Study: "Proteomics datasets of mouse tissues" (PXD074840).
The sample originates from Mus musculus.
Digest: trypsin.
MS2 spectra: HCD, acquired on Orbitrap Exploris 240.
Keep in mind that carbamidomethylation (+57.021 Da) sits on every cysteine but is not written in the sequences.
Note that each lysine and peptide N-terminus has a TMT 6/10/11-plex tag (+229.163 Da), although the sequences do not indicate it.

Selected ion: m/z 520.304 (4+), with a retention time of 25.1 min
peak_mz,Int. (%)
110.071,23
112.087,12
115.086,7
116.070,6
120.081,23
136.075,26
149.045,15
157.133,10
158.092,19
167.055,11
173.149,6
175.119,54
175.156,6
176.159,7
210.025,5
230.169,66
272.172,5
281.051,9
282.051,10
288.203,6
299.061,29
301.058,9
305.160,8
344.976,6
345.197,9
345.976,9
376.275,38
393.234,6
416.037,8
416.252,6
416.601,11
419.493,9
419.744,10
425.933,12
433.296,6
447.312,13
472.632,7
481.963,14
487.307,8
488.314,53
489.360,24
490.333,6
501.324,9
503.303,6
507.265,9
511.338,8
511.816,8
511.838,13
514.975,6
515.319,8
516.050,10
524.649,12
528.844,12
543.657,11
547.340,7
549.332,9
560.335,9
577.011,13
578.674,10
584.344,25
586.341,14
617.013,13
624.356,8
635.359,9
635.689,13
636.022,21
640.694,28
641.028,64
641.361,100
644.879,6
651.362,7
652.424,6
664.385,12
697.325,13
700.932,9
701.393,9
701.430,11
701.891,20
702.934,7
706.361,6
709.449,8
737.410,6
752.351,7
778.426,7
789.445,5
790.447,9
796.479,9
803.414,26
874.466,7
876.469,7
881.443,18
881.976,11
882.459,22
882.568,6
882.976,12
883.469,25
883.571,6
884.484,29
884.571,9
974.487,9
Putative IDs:
1) DKESKPAQGQFR [0.99]
Protein match: Collagen alpha-1(XIV) chain (Col14a1, Q80X19)
Fragment ions:
230.169  whole tag
175.119  y1
803.414  y7
120.081  F immonium
636.022  b11+++ iso2
158.092  y1-NH3
586.341  b10+++
481.963  b7+++
635.689  b11+++ iso1
425.933  b5+++
524.649  b8+++
112.087  R-NH3 immonium
543.657  b9+++
516.050  prec-NH3++++
578.674  y11+++
635.359  b11+++
345.197  b1
507.265  y4
305.160  y2-NH3
624.356  y9++
416.252  b3++
706.361  y6